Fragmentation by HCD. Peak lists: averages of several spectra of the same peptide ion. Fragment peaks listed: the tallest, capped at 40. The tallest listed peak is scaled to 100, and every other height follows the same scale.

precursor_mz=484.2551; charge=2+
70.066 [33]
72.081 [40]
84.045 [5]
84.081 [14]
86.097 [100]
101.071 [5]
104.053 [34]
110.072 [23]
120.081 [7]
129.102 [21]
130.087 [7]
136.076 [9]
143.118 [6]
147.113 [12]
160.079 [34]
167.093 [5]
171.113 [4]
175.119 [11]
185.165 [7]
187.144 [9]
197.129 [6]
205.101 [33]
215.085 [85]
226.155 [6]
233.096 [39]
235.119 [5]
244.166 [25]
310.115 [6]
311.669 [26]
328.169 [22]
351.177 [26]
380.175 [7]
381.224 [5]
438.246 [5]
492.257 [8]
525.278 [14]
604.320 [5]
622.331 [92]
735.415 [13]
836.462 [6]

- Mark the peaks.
  - Imm-P, 70.066
- Imm-K-17, 84.081
- Imm-L/I, 86.097
- Imm-M, 104.053
- Imm-H, 110.072
- y1-18, 129.102
- y1-17, 130.087
- y1, 147.113
- a2, 205.101
- b2-18, 215.085
- y2-18, 226.155
- b2, 233.096
- int HP, 235.119
- y2, 244.166
- y6^2, 311.669
- b3-18, 328.169
- y3, 381.224
- y4, 438.246
- y5, 525.278
- y6-18, 604.320
- y6, 622.331
- y7, 735.415
- y8, 836.462

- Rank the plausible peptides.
    MTLPSGHPK | 99%

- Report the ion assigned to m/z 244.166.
  What appears at m/z 244.166 is y2, namely the last 2 residues (PK), charge 1+.